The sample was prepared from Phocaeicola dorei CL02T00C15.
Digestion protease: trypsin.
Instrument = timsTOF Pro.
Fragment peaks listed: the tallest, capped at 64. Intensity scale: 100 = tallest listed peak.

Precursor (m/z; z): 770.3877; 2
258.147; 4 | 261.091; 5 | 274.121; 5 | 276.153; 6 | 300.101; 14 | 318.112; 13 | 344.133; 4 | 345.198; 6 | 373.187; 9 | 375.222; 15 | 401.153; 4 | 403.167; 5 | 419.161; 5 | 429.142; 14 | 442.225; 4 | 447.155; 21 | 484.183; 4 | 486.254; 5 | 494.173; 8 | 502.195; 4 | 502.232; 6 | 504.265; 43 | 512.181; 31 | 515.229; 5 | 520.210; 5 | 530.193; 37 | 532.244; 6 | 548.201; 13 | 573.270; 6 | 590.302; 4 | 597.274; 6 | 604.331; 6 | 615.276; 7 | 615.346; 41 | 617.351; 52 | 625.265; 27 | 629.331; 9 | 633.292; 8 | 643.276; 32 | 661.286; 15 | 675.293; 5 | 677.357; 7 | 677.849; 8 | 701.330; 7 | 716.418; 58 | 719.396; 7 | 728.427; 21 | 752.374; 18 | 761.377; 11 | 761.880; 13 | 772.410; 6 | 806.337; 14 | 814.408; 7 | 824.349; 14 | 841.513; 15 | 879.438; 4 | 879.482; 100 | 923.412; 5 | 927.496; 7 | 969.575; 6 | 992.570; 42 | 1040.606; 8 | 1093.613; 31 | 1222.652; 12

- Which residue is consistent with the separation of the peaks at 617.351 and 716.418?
  The gap amounts to 99.067; the matching residue is valine (V) at residue mass 99.068.

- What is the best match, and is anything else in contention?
  EGMETLYVIEVEK
Estimated probability: 0.99

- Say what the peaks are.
  y2-H2O (258.147); internal ME (261.091); y2 (276.153); b3-H2O (300.101); b3 (318.112); y3 (375.222); a4 (419.161); b4-H2O (429.142); b4 (447.155); y4-H2O (486.254); y4 (504.265); a5 (520.210); b5-H2O (530.193); b5 (548.201); y5 (617.351); a6 (633.292); b6-H2O (643.276); b6 (661.286); y11^2+ (677.357); y6 (716.418); precursor-H2O^2+ (761.377); precursor-H2O^2+ isotope (761.880); b7-H2O (806.337); b7 (824.349); y7 (879.482); b8 (923.412); y8 (992.570); y9 (1093.613); y10 (1222.652)

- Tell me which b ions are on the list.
  b3, b4, b5, b6, b7 and b8.

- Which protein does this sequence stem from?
  Putative beta-lactamase-inhibitor-like PepSY-like domain-containing protein (E1I98_17580, A0A4R4GDZ2), residues 125 to 137 (shared; other genes: 5).

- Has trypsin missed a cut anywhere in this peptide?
  There are none.